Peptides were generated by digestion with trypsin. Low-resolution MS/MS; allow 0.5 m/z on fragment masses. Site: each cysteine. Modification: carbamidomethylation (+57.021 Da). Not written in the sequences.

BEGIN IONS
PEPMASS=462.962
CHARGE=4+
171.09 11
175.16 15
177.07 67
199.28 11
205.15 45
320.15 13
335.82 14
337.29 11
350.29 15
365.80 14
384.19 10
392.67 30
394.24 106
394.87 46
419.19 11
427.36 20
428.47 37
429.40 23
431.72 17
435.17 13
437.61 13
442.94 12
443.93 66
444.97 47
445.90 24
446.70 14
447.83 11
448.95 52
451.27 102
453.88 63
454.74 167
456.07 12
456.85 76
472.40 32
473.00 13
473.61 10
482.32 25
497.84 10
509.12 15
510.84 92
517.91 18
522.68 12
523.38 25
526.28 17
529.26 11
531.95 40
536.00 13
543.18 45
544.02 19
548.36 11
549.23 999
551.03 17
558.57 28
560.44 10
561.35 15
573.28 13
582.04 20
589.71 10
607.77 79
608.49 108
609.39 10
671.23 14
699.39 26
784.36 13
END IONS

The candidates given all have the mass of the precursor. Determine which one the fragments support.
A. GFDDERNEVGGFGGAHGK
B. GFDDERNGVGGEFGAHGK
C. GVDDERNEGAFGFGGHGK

A
b and y ions matched in the spectrum: 16 for A, 9 for B and 9 for C.

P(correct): 99%
Fragment ions: 177.07 = a2, 205.15 = b2, 394.24 = y9²⁺ or y4-H2O, 443.93 = y10²⁺, 451.27 = y5-H2O, 482.32 = b8²⁺, 510.84 = y15³⁺, 531.95 = b9²⁺, 549.23 = y16³⁺ or b16³⁺